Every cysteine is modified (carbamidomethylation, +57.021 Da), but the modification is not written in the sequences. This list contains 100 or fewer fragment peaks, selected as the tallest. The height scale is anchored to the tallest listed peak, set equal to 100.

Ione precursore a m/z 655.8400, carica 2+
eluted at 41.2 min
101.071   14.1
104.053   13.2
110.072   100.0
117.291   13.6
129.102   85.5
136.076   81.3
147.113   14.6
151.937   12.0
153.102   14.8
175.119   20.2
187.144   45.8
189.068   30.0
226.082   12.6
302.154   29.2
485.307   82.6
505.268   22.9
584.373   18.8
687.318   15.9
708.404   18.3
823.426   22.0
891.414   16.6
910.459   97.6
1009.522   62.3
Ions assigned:
immonium M: 104.05
immonium Y: 136.08
y1: 175.12
b2: 189.07
b3: 302.15
y8^2+: 505.27
y5: 708.40
y6: 823.43
y7: 910.46
y8: 1009.52
Possible peptides:
- MGIVSDYEKIR, probability 99%
Elemental formula: C57H95N15O18S
Precursor mass error: -3.5 ppm
Explained intensity: 47%
Bond coverage: 6 of 10
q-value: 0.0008
Source protein: Ubiquitin-like modifier-activating enzyme 5 (UBA5, Q9GZZ9)
Location: 62-72
Species: Homo sapiens

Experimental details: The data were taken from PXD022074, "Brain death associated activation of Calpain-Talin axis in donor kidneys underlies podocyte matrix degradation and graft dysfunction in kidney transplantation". The biological material was derived from Homo sapiens. Conditions of this sample: run type: fraction series; material: kidney cortex biopsy, pooled; fraction: gel slice 14. Proteins were cut into peptides with trypsin. Analysis was carried out on Q Exactive HF.